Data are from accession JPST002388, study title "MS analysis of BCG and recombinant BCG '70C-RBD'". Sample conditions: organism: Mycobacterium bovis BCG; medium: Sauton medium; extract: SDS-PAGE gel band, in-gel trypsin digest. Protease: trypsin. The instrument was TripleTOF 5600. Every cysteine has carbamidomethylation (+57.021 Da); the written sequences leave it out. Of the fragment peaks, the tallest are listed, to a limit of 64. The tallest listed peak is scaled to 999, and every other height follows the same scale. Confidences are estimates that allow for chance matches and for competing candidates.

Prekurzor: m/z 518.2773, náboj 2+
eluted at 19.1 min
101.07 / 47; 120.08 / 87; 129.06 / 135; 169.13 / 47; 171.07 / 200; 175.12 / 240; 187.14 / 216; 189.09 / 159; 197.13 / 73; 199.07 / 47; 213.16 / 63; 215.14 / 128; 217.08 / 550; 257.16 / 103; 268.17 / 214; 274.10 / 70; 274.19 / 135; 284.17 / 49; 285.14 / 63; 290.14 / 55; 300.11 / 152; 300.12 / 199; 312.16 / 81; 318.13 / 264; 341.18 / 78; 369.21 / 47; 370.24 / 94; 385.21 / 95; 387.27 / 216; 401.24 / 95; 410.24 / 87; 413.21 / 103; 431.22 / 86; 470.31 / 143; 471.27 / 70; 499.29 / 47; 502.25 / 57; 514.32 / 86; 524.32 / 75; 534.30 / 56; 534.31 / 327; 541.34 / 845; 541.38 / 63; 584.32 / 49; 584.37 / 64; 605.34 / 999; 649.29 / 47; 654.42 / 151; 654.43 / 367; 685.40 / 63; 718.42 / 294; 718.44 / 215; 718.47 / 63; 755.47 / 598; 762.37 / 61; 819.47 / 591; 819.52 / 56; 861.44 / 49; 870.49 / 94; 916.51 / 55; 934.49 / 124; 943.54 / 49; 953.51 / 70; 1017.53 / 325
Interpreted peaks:
- y1, 175.12
- a2, 189.09
- b2-H2O, 199.07
- internal LV, 213.16
- b2, 217.08
- y2-NH3, 257.16
- y2, 274.19
- a3, 290.14
- b3-H2O, 300.12
- b3, 318.13
- y3-NH3, 370.24
- y3, 387.27
- y7-H2O++, 401.24
- y7++, 410.24
- b4-H2O, 413.21
- b4, 431.22
- y4-CH4SO, 470.31
- b5, 502.25
- y4, 534.31
- y5-CH4SO, 541.34
- y5, 605.34
- b6, 649.29
- y6-CH4SO, 654.43
- y6, 718.42
- y7-CH4SO, 755.47
- b7, 762.37
- y7, 819.47
- b8, 861.44
- y8-H2O, 916.51
- y8, 934.49
Sequence: TDTLAM(+15.99)LVR (confidence 99%)
Mods: oxidation on M6
Theoretical neutral mass: 1034.5430 Da
Mass error: -2.9 ppm
Explained intensity: 68%
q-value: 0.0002